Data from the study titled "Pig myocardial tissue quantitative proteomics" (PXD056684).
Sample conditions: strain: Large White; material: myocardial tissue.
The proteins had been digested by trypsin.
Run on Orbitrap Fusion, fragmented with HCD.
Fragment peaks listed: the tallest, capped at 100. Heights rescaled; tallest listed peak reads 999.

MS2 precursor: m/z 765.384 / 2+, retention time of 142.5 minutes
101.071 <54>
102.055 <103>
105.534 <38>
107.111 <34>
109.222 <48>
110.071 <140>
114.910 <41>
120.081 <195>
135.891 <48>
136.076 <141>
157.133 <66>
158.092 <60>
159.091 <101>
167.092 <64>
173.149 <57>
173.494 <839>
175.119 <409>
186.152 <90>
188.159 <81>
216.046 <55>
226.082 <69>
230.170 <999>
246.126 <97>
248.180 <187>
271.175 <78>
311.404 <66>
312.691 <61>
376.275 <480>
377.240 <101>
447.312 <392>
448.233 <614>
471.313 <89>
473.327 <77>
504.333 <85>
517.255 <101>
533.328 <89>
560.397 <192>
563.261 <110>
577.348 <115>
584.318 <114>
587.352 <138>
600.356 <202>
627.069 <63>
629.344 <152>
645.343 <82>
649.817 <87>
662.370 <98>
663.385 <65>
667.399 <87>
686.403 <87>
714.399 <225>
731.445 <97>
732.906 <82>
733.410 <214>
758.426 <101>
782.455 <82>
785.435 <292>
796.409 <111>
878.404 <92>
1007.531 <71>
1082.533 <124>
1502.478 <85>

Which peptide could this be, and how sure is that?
{"(tmt)-FGVEAFSDC(cam)LR": "99%"}

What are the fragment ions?
230.170 intact tag, 448.233 y3, 175.119 y1, 733.410 b5, 120.081 immonium F, 1082.533 b8, 563.261 y4, 102.055 immonium E, 377.240 b1, 662.370 b4, 533.328 b3, 271.175 y2-NH3, 158.092 y1-NH3

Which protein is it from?
D-beta-hydroxybutyrate dehydrogenase, mitochondrial (BDH1, A0A8D1QNX0), residues 237 to 247 (other genes whose proteins hold it: 4).

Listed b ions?
b1, b3, b4, b5 and b8.

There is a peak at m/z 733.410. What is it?
At m/z 733.410 the ion is b5, which denotes the first 5 residues (FGVEA), charge 1+.

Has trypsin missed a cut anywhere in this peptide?
No missed sites.